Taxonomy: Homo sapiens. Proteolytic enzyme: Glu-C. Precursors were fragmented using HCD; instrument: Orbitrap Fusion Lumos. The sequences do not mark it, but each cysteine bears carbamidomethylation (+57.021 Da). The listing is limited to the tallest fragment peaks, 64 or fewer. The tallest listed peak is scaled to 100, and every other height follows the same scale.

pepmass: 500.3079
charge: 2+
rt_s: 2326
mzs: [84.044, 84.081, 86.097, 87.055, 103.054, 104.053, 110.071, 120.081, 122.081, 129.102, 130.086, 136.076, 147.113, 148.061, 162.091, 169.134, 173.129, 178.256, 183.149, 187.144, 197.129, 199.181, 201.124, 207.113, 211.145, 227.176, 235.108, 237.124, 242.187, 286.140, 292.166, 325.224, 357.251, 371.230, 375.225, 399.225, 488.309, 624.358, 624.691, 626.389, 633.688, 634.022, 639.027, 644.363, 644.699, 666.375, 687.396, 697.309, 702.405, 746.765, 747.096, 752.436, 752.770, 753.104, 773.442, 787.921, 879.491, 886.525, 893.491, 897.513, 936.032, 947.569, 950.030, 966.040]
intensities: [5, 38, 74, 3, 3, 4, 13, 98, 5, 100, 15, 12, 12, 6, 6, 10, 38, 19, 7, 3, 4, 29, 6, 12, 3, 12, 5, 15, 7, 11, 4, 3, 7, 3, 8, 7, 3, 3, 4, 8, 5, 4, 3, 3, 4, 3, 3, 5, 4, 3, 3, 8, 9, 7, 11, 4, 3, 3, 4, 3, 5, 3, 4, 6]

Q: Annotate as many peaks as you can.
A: 84.04 [immonium E-H2O]; 84.08 [immonium K-NH3]; 86.10 [immonium L/I]; 148.06 [y1]; 199.18 [a2]; 227.18 [b2]; 286.14 [int(ADV)]; 375.23 [y3]; 399.23 [int(LADV)]; 488.31 [y4]; 702.41 [y6]; 773.44 [y7]; 886.53 [y8]

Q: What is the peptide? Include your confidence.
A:
1. ILADVLKVE	99%